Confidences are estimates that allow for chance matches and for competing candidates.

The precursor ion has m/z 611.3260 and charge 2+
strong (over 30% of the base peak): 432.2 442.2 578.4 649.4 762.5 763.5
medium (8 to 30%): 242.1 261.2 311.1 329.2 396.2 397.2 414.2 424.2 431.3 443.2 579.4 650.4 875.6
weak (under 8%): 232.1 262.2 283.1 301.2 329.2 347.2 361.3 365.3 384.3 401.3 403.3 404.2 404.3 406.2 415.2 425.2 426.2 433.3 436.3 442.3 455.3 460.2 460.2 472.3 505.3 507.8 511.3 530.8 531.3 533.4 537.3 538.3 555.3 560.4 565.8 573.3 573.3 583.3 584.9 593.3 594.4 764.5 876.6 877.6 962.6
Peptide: N(+0.98)GSSIIAFAVGGK - firm
Modified residues: deamidation on N1
Calculated monoisotopic mass: 1220.6401 Da
Mass error: -2.2 ppm
Share of listed intensity explained: 73%
Backbone bonds with an ion: 7 of 12
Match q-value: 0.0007
Protein match: Aspartyl aminopeptidase 4 (APE4, P38821)
Protein positions: 72-84
Organism: Saccharomyces cerevisiae
What each peak is:
| m/z | ion |
|---|---|
| 261.2 | y3 |
| 431.3 | y5 |
| 578.4 | y6 |
| 649.4 | y7 |
| 762.5 | y8 |
| 875.6 | y9 |
| 962.6 | y10 |
| 347.2 | b4 |
| 460.2 | b5 |
| 573.3 | b6 |
| 414.2 | y5-NH3 |
| 560.4 | y6-H2O |
| 242.1 | b3-H2O |
| 329.2 | b4-H2O |
| 442.2 | b5-H2O |
| 555.3 | b6-H2O |
| 232.1 | a3 |
| 432.2 | a5 |
| 415.2 | y5-NH3 M+1 |
| 579.4 | y6 M+1 |
| 650.4 | y7 M+1 |
| 763.5 | y8 M+1 |
| 876.6 | y9 M+1 |

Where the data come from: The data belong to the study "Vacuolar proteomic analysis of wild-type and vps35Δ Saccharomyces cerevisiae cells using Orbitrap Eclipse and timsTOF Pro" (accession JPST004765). The sample under study is from Saccharomyces cerevisiae. Label-free proteomics of vacuoles isolated from wild-type and vps35Δ (retromer-deficient) Saccharomyces cerevisiae BY4741 cells harvested at stationary phase. The aim is to identify retromer cargoes that accumulate on vacuoles when retromer fails and that promote vacuolar membrane curvature linked to lipid droplet degradation. Sample conditions: strain: BY4741; material: isolated vacuoles; genotype: vps35 deletion; time: stationary phase. Protease for the digest: trypsin. Low-resolution MS/MS; allow 0.5 m/z on fragment masses.